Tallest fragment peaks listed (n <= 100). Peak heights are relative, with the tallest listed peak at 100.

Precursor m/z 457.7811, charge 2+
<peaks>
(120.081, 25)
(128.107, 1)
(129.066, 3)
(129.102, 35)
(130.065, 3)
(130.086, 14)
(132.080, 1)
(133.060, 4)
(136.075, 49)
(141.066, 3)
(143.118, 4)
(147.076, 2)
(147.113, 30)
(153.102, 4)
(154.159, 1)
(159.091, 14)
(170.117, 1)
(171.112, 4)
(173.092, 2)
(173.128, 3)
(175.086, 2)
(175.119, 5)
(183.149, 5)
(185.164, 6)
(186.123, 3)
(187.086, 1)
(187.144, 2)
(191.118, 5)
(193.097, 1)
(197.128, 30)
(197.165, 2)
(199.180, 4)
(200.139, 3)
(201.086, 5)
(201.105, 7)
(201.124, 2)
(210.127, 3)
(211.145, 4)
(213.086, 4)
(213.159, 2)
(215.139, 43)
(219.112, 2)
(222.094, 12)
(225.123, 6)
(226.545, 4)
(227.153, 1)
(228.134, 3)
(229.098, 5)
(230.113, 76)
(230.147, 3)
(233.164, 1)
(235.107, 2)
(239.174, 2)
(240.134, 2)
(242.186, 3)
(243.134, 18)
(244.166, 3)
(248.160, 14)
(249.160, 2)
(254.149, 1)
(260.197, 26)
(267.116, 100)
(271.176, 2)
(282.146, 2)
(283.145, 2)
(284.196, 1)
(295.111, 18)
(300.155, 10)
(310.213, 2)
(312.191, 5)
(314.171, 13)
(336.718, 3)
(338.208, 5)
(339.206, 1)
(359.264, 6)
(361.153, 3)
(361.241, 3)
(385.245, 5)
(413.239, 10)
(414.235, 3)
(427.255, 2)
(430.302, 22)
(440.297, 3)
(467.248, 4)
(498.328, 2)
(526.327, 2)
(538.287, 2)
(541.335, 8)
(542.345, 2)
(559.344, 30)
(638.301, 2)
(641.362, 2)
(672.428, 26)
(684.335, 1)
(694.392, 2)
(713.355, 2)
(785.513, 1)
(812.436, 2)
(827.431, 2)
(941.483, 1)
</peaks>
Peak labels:
m/z 147.113: y1 +K
m/z 260.197: y2 +I
m/z 359.264: y3 +V
m/z 430.302: y4 +A
m/z 559.344: y5 +E
m/z 672.428: y6 +L
m/z 336.718: y6^2
m/z 785.513: y7 +L
m/z 243.134: b2 +EL
m/z 129.102: y1-18
m/z 130.086: y1-17
m/z 242.186: y2-18
m/z 541.335: y5-18
m/z 225.123: b2-18
m/z 338.208: b3-18
m/z 467.248: b4-18
m/z 538.287: b5-18
m/z 215.139: a2
m/z 282.146: EAV-18 internal
m/z 284.196: AVI internal
m/z 300.155: EAV internal
m/z 314.171: LEA internal
m/z 413.239: LEAV internal
m/z 427.255: LLEA internal
Proposed sequence: ELLEAVIK
How sure: high, 99%
Competing matches: -
Modifications: none
Molecular formula: C42H75N9O13
Calculated mass: 913.5484 Da
Precursor error: -0.9 ppm
Backbone bonds with an ion: 7 of 7
Species: Fervidobacterium pennivorans
Precursor neutral mass: 913.548 Da
Order taken from the database: none

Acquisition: The sample was obtained from Fervidobacterium pennivorans DSM 9078. Sample details: strain: DSM 9078; genome: CP003260. The proteins underwent trypsin digestion. The data come from Orbitrap Exploris 480.